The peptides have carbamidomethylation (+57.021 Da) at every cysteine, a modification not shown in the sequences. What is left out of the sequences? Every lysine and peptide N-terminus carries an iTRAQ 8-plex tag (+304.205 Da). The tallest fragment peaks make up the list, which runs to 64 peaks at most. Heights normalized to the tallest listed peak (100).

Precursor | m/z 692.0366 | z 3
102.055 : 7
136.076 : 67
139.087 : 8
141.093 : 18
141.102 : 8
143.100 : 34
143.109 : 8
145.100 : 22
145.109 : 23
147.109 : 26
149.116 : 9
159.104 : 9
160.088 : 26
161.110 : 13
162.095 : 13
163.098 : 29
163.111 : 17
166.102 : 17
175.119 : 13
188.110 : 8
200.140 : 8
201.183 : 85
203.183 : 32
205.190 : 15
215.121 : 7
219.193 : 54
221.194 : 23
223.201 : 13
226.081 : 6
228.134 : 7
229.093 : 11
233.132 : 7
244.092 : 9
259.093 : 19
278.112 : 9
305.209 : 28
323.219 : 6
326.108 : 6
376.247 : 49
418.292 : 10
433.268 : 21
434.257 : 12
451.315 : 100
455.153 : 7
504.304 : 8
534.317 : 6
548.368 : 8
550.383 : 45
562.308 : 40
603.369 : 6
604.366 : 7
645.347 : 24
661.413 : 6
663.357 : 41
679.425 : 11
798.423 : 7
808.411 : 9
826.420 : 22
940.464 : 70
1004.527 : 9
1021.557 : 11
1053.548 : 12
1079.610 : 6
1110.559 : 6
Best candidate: AGETYNIGGNNEVK
Estimated confidence: secure, 99%
Modified residues: only the fixed ones
Molecular formula: C75[13C]14H144N24[15N]2O30
Theoretical neutral mass: 2073.0952 Da
Precursor mass error: -3.5 ppm
Matched intensity: 50%
Bond coverage: 11 of 13
Protein: dTDP-glucose 4,6-dehydratase (rfbB, B0JI19)
Taxon: Microcystis aeruginosa
Order not fixed by the main ion series: G9-N11
Fragment ions:
  102.055 Imm-E
  136.076 Imm-Y
  200.140 internal NI-CO
  226.081 internal NE-H2O
  228.134 internal NI
  229.093 internal NN
  244.092 internal NE
  278.112 internal YN
  305.209 intact tag
  376.247 b1+
  433.268 b2+
  451.315 y1+
  534.317 a3+
  550.383 y2+
  562.308 b3+
  645.347 b4-H2O+
  661.413 y3-H2O+
  663.357 b4+
  679.425 y3+
  798.423 a5+
  808.411 b5-H2O+
  826.420 b5+
  940.464 b6+
  1004.527 y7-NH3+
  1021.557 y7+
  1053.548 b7+
  1110.559 b8+

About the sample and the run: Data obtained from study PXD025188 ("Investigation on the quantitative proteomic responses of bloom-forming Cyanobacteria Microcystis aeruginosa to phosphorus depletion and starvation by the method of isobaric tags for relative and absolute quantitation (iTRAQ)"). This sample is of Microcystis aeruginosa origin. Protein cleavage by trypsin. Which instrument and fragmentation? Q Exactive HF and HCD.